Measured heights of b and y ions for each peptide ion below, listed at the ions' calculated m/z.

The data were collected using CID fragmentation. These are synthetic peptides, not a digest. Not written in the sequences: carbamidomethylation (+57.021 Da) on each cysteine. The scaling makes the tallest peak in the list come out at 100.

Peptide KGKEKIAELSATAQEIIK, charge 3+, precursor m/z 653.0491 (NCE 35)
260.197 6 y2
314.219 5 b3
315.695 1 y5^2+
342.724 1 b6^2+
351.213 2 y6^2+
373.281 5 y3
378.242 3 b7^2+
401.737 3 y7^2+
437.256 2 y8^2+
443.261 24 b4
499.306 75 b9^2+
502.324 10 y4
537.314 3 y10^2+
542.822 70 b10^2+
571.356 6 b5
578.340 71 b11^2+
601.835 2 y11^2+
628.864 35 b12^2+
630.382 30 y5
637.354 2 y12^2+
664.383 14 b13^2+
684.440 9 b6
701.419 53 y6
728.412 19 b14^2+
755.477 10 b7
757.943 6 y14^2+
792.933 30 b15^2+
802.467 100 y7
822.464 5 y15^2+
849.475 50 b16^2+
873.504 58 y8
884.520 14 b8
886.512 9 y16^2+
906.017 87 b17^2+
915.023 76 y17^2+
960.536 76 y9
997.604 9 b9
1073.620 14 y10
1084.636 3 b10
1155.673 2 b11
1202.663 3 y11
1273.700 2 y12

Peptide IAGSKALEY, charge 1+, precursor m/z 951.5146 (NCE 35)
311.124 2 y2
329.182 3 b4
424.208 2 y3
457.277 14 b5
495.245 1 y4
528.314 23 b6
623.340 14 y5
641.398 48 b7
710.372 3 y6
767.393 16 y7
770.441 100 b8
838.430 3 y8

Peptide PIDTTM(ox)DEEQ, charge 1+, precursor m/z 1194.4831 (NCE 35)
427.219 3 b4
528.266 3 b5
667.224 8 y5
675.302 8 b6
768.272 11 y6
790.329 35 b7
869.319 9 y7
919.371 33 b8
984.346 39 y8
1048.414 100 b9
1097.430 3 y9

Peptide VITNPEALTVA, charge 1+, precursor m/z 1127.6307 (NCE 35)
525.303 2 b5
654.346 2 b6
700.388 6 y7
725.383 13 b7
838.467 34 b8
939.515 30 b9
1038.583 100 b10

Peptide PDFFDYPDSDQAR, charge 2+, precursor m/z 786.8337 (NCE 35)
246.156 1 y2
360.155 16 b3
374.215 27 y3
476.212 1 y8^2+
489.242 5 y4
507.224 11 b4
576.274 100 y5
607.260 2 y10^2+
622.251 68 b5
680.794 4 y11^2+
691.301 9 y6
882.367 2 b7
951.417 94 y8
997.394 10 b8
1066.444 46 y9
1084.426 2 b9
1199.453 6 b10
1213.512 20 y10
1327.511 1 b11
1360.580 10 y11
1398.548 2 b12
1475.607 2 y12

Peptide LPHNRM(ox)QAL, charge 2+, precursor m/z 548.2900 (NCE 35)
443.222 100 y7^2+
447.224 2 b7^2+
482.743 12 b8^2+
491.748 12 y8^2+
748.377 4 y6
885.436 3 y7

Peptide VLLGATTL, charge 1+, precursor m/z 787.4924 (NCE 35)
326.244 2 b3
334.197 4 y3
383.265 6 b4
405.234 2 y4
454.302 56 b5
462.256 22 y5
555.350 76 b6
575.340 100 y6
656.398 89 b7
688.424 15 y7

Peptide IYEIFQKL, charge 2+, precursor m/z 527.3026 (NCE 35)
260.197 11 y2
277.155 42 b2
388.255 7 y3
389.229 3 y6^2+
406.197 35 b3
461.755 18 b7^2+
470.761 6 y7^2+
535.324 32 y4
648.408 36 y5
666.350 8 b5
777.451 100 y6
794.408 24 b6
922.503 16 b7
940.514 14 y7